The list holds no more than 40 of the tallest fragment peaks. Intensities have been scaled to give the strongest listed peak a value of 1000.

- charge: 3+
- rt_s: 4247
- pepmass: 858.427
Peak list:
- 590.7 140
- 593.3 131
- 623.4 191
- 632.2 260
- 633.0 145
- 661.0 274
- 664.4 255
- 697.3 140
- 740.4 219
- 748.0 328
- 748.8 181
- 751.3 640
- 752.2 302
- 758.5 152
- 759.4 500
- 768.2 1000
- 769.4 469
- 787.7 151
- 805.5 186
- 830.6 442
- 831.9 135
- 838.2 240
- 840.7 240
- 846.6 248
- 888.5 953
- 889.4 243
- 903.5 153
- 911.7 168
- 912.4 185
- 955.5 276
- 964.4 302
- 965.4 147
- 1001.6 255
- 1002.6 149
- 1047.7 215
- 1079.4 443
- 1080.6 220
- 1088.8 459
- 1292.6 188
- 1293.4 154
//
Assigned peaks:
593.3  y5
664.4  y6 +A
751.3  y7 +S
888.5  y8 +H
1001.6  y9 +L
1292.6  y12 +GFS
697.3  y13++ +T
748.0  y14++ +T
805.5  y15++ +D
903.5  y17++ +PV
768.2  b5
964.4  b7 +PV
1079.4  b8 +D
912.4  b15++
955.5  b16++ +S
1047.7  b18++ +AI
661.0  b11-H2O++
752.2  y7 M+1
769.4  b5 M+1
889.4  y8 M+1
965.4  b7 M+1
1002.6  y9 M+1
1080.6  b8 M+1
1293.4  y12 M+1
Peptide call: (+229.16)-GSSC(+57.02)FPVDTTGFSLHSAIYAAR
Posterior probability: 99%
Modified residues: a TMT 6/10/11-plex tag on the N-terminus and carbamidomethylation on C4
Chemical formula: C111[13C]4H174N29[15N]O35S
Share of listed intensity explained: 66%
Source protein: Beta-adducin (Add2, Q9QYB8)
Protein's organism: Mus musculus

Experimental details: Species in the dataset: Homo sapiens and Mus musculus. The sample: material: sorted blood reticulocytes; method: TMT multiplexed, SPS-MS3 with FAIMS; fraction: BPRP fraction 11. Digestion enzyme: trypsin. Method used for fragmentation: CID. Fragments were measured at unit resolution, so match them within 0.5 m/z.